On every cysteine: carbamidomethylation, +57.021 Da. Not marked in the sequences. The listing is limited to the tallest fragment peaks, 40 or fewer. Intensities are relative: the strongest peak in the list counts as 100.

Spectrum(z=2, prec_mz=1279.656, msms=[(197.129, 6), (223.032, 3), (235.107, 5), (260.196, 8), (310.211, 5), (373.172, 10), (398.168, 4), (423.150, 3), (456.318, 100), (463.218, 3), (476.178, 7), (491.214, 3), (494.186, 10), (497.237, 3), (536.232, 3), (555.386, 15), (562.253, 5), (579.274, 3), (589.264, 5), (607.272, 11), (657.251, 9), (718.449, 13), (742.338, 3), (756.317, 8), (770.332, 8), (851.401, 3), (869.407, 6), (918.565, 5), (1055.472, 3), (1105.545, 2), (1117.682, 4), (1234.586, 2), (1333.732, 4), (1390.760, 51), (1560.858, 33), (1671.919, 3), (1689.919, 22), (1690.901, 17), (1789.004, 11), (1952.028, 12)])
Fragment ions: 260.196 = y2 +LK; 456.318 = y4 +PV; 555.386 = y5 +V; 718.449 = y6 +Y; 918.565 = y8 +SL; 1117.682 = y10 +AQ; 1333.732 = y12 +TD; 1390.760 = y13 +G; 1560.858 = y15 +GI; 1689.919 = y16 +E; 1789.004 = y17 +V; 1952.028 = y18 +Y; 373.172 = b4; 536.232 = b5 +Y; 607.272 = b6 +A; 770.332 = b7 +Y; 869.407 = b8 +V; 1055.472 = b10 +EG; 1671.919 = y16-H2O; 589.264 = b6-H2O; 851.401 = b8-H2O; 579.274 = a6; 742.338 = a7; 197.129 = internal VP; 235.107 = internal YA; 310.211 = internal PVL; 398.168 = internal YAY; 423.150 = internal SGDY; 463.218 = internal AYVE; 497.237 = internal YAYV
Proposed peptide: LSGDYAYVEGIGTDAQSLYVPVLK (0.99)
Theoretical neutral mass: 2557.2952 Da
Bonds covered: 15 of 23
Organism: Nitrososphaera viennensis
Neutral mass: 2557.297 Da
Residues whose order the peaks leave open: L1-D4, T13-D14, A15-Q16, S17-L18, P21-V22, L23-K24

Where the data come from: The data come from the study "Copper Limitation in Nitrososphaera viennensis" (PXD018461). Sample: Nitrososphaera viennensis EN76. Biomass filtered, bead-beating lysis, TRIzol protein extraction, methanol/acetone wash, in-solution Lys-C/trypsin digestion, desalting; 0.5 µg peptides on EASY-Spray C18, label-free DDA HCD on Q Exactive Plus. Recorded for this sample: strain: EN76; material: cells; treatment: copper limitation (TETA chelator); time: 13 days; extract: TRIzol protein extract. The proteins underwent trypsin digestion. Instrument used: Q Exactive Plus. Fragments with a clear isotope pattern were recalculated as singly charged ions.